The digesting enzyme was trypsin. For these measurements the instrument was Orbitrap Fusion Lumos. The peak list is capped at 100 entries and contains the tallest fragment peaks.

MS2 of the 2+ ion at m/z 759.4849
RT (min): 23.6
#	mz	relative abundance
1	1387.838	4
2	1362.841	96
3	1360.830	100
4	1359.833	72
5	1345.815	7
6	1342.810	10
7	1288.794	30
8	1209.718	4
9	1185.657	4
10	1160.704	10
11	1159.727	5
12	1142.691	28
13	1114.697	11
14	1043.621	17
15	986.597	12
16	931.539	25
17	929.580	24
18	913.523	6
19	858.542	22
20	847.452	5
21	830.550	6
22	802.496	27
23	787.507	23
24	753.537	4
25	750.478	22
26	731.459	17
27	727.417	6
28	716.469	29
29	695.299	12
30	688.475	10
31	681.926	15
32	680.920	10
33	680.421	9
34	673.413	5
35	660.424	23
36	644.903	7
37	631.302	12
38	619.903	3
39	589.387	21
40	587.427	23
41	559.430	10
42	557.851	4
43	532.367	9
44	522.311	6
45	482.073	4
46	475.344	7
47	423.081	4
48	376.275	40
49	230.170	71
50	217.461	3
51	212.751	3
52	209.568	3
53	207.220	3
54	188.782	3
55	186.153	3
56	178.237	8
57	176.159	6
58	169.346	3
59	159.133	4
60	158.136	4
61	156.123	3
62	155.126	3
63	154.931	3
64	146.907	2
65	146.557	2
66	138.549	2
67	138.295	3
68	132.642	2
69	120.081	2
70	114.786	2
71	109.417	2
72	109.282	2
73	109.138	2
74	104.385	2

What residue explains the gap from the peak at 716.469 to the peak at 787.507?
The gap equals 71.038 and corresponds to alanine (A), which has a residue mass of 71.037.

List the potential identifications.
(tmt)-K(tmt)EAAAGGVK(tmt) 99%

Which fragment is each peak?
376.275 y1
475.344 y2
532.367 y3
589.387 y4
660.424 y5
731.459 y6
802.496 y7
931.539 y8
587.427 b1
716.469 b2
787.507 b3
858.542 b4
929.580 b5
986.597 b6
1043.621 b7
522.311 b7^2+
1142.691 b8
913.523 y8-H2O
559.430 a1
688.475 a2
830.550 a4
1114.697 a8
750.478 parent-H2O^2+
230.170 tag ion

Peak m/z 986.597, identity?
The ion at m/z 986.597 is b6, corresponding to the first 6 residues (KEAAAG), charge 1+.

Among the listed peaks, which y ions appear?
y1, y2, y3, y4, y5, y6, y7 and y8.